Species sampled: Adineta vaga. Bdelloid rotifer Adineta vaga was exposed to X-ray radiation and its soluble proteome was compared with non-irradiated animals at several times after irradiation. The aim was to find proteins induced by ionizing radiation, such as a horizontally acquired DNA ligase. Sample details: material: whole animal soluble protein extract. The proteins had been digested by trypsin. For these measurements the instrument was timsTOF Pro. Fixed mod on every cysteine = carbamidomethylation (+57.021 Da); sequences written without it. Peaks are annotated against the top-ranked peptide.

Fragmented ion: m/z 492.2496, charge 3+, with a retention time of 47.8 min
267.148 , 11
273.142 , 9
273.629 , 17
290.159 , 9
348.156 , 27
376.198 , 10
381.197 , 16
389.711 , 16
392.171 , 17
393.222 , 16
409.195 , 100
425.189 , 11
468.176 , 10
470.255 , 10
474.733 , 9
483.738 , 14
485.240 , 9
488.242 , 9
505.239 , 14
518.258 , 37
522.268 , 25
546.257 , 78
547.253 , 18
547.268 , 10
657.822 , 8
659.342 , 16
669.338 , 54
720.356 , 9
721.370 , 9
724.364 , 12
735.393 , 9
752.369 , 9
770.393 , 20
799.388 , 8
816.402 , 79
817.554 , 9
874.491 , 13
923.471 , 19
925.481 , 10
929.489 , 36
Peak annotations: 393.222: y3 +AFR | 522.268: y4 +E | 669.338: y5 +F | 816.402: y6 +F | 929.489: y7 +L | 409.195: b3 +RDH | 546.257: b4 +H | 273.629: b4 2+ | 659.342: b5 +L | 376.198: y3-NH3 | 505.239: y4-NH3 | 799.388: y6-NH3 | 392.171: b3-NH3 | 381.197: a3 | 518.258: a4 | 348.156: internal-FEA
Leading candidate: RDHHLFFEAFR
Confidence: 0.99
Modifications: none
Chemical formula: C69H95N21O16
Calculated mass: 1473.7266 Da
Error: +0.3 ppm
Matched intensity: 67%
Bond coverage: 6 of 10
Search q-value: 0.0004
Measured neutral mass: 1473.727 Da
Order not fixed by the main ion series: R1-H3, A9-R11